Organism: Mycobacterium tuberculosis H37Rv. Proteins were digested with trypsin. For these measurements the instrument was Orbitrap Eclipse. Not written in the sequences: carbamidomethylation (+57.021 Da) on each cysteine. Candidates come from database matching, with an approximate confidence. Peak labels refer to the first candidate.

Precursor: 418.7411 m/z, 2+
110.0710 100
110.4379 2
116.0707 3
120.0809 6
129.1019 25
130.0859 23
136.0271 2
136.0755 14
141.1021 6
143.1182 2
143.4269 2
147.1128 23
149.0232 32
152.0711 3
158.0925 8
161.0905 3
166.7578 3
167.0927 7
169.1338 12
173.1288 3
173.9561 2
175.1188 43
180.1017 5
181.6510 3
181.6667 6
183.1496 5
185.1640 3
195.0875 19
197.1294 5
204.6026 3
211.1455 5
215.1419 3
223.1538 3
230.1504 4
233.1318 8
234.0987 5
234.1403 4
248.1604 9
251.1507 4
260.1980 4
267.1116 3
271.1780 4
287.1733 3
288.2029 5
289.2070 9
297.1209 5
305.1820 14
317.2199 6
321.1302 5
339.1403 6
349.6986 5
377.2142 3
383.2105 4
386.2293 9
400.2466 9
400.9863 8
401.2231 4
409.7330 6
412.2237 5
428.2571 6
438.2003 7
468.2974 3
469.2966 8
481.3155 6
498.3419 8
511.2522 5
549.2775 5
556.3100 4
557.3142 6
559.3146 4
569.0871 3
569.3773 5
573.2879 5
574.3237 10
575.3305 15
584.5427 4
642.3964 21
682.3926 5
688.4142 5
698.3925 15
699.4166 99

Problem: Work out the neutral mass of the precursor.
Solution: A neutral mass of 835.468 Da follows from (m/z − 1.00728) × 2.

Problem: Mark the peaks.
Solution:
110.0710 imm H
699.4166 y(7)
175.1188 y(1)
642.3964 y(6)
195.0875 b(2)
498.3419 y(4)
158.0925 y(1)-NH3
167.0927 a(2)
339.1403 b(4)
481.3155 y(4)-NH3
409.7330 precursor-H2O²⁺
234.0987 b(3)-H2O
682.3926 y(7)-NH3
288.2029 y(2)
211.1455 internal PL
183.1496 internal PL-CO
321.1302 b(4)-H2O
549.2775 b(6)
271.1780 y(2)-NH3

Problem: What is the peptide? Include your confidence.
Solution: HGGSPLLR
Confidence: 99%
Competing matches: none

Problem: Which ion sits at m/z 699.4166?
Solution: The m/z 699.4166 peak is y(7), meaning the last 7 residues (GGSPLLR), charge 1+.

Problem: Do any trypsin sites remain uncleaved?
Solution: There are none.